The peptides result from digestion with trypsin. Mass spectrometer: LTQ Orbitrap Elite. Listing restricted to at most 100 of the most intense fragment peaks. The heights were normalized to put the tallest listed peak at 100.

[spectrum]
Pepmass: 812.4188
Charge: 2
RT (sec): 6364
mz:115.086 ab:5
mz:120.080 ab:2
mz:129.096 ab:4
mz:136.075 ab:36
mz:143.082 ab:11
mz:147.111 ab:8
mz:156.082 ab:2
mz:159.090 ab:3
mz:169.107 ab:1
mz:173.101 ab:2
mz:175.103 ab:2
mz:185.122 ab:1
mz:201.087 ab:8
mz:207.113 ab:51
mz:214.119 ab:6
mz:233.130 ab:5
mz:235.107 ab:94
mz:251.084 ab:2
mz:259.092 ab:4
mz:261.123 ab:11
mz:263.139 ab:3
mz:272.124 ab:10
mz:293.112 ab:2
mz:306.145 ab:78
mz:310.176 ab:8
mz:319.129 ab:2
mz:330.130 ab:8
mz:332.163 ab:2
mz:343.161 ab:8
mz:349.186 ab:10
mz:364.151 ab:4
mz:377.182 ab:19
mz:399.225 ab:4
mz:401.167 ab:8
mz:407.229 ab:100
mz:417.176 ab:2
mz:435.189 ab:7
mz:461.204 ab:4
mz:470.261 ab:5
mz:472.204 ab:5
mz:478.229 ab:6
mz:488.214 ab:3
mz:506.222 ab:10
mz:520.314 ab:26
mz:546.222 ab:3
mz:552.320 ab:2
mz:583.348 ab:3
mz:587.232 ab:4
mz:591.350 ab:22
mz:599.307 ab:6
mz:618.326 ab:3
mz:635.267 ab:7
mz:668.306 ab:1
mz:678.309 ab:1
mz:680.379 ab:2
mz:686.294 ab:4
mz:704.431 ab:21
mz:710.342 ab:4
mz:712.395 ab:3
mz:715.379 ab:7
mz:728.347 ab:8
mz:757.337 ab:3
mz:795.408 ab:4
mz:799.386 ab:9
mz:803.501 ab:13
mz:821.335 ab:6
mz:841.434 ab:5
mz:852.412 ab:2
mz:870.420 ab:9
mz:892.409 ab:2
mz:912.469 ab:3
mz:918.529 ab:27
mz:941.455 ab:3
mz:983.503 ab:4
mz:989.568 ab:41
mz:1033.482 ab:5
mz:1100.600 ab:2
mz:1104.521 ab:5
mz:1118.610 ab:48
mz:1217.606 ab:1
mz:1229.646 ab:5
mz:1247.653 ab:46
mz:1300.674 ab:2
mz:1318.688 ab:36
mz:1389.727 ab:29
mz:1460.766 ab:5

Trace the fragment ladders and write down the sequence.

Neutral precursor mass: 1622.823 Da, from m/z 812.4188 at charge 2+.

Reading the y ions from the C-terminus, with water plus a proton (19.018) as the start:
y1 147.111: +128.093 = K
y2 310.176: +163.065 = Y
y3 407.229: +97.053 = P
y4 520.314: +113.085 = L/I
y5 591.350: +71.036 = A
y6 704.431: +113.081 = L/I
y7 803.501: +99.070 = V
y8 918.529: +115.028 = D
y9 989.568: +71.039 = A
y10 1118.610: +129.042 = E
y11 1247.653: +129.043 = E
y12 1318.688: +71.035 = A
y13 1389.727: +71.039 = A
y14 1460.766: +71.039 = A
Whole peptide (MH+) minus the last y ion: 163.06 = Y

In the b series, reading runs from the N-terminus and begins at a proton (1.007):
b2 235.107: +234.100 = maybe A + Y, or F + S, or H + P; order not shown
b3 306.145: +71.038 = A
b4 377.182: +71.037 = A
b5 506.222: +129.040 = E
b6 635.267: +129.045 = E
b ion 821.335: +186.068 = maybe W, or A + D, or E + G; order not shown
b ion 1033.482: +212.147 = maybe L/I + V; order not shown
b ion 1104.521: +71.039 = A
b ion 1217.606: +113.085 = L/I
What is left from the last b ion to MH+ less water: 388.21 = residues not identified by this step

The matched peptide reads YAAAEEADVLALPYK and has a calculated mass of 1622.819 Da. The ladders do not distinguish L from I.

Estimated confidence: 99%
Fragment annotation:
407.229: y3
235.107: b2
306.145: b3
207.113: a2
1118.610: y10
1247.653: y11
989.568: y9
1318.688: y12
136.075: immonium Y
1389.727: y13
918.529: y8
520.314: y4
591.350: y5
704.431: y6
377.182: b4
803.501: y7
143.082: internal AA
261.123: internal PY
506.222: b5
272.124: internal AAE
349.186: a4
310.176: y2
201.087: internal AE
343.161: internal AAAE
147.111: y1
401.167: internal AAEE
330.130: internal AEE
635.267: b6
821.335: b8
478.229: a5
214.119: internal AAA
233.130: internal PY-CO
1033.482: b10
1229.646: y11-H2O
1460.766: y14
115.086: internal AA-CO
1104.521: b11
399.225: internal ADVL
259.092: internal EE
488.214: b5-H2O
1100.600: y10-H2O
1300.674: y12-H2O
1217.606: b12